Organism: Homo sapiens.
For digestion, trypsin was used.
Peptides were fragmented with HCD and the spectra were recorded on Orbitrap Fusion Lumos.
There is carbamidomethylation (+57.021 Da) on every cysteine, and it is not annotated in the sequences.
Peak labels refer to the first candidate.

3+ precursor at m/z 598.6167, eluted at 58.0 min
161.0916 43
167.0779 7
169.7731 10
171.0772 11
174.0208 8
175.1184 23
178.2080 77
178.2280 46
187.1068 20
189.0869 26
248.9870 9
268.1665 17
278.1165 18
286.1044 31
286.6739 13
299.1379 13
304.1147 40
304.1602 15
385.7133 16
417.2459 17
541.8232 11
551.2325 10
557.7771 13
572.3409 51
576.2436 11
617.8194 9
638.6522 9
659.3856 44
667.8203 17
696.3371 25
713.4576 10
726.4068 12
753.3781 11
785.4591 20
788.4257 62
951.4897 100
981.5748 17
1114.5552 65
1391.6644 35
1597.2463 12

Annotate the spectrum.
161.0916 a2; 171.0772 b2-H2O; 175.1184 y1; 189.0869 b2; 286.1044 b3-H2O; 304.1147 b3; 304.1602 y2; 385.7133 y5-H2O++; 417.2459 y3; 557.7771 y7++; 659.3856 y4; 667.8203 y9++; 696.3371 y10++; 788.4257 y5; 951.4897 y6; 1114.5552 y7; 1391.6644 y10

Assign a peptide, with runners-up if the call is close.
TSDVGGYYYEK[GG]IER
Confidence: very high
Competing matches: n/a

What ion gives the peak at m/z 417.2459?
At m/z 417.2459: y3, corresponding to the last 3 residues (IER), charge 1+.

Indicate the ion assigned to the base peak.
What appears at m/z 951.4897 is y6, namely the last 6 residues (YEKIER), charge 1+.